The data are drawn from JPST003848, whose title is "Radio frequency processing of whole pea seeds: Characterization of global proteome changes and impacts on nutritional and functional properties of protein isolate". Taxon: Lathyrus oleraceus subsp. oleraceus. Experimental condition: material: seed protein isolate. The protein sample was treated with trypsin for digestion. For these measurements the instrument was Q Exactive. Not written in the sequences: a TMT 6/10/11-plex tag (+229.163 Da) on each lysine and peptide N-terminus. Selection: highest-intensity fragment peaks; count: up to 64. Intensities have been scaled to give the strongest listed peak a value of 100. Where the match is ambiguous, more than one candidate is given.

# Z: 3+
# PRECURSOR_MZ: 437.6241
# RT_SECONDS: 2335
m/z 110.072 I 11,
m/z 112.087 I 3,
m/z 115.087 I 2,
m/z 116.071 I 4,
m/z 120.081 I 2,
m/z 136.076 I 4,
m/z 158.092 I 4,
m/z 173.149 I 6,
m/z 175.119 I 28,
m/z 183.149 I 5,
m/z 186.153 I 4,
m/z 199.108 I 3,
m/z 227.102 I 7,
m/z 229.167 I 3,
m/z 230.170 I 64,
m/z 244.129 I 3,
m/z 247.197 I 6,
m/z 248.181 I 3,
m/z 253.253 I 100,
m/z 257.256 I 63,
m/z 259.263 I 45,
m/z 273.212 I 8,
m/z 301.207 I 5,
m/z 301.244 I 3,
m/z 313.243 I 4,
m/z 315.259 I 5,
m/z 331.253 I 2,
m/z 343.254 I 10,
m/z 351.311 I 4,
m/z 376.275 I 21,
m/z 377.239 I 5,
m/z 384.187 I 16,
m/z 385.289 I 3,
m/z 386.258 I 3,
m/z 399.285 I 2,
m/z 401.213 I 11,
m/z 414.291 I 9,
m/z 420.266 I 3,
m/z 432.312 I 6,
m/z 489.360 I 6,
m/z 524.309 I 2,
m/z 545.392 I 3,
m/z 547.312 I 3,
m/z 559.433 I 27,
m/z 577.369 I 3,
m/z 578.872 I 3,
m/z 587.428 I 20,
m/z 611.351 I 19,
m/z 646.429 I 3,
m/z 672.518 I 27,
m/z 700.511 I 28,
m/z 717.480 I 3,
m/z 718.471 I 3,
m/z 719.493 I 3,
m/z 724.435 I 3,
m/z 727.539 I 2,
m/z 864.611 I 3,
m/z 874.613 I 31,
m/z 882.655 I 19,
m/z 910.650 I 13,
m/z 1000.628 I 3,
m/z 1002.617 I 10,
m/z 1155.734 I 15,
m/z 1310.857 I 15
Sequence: KIPIPER [strong, 95%]
Modified residues: only the fixed ones; Elemental formula: C55[13C]8H109N13[15N]2O14; Matched intensity: 39%; Backbone bonds with an ion: 5 of 6
Labelled peaks: 112.087: imm(R-17), 158.092: y1-17, 175.119: y1, 230.170: whole tag, 384.187: y3-17, 399.285: b3(2+), 401.213: y3, 559.433: a1, 587.428: b1, 611.351: y5, 672.518: a2, 700.511: b2, 724.435: y6, 882.655: a4, 910.650: b4, 1310.857: prec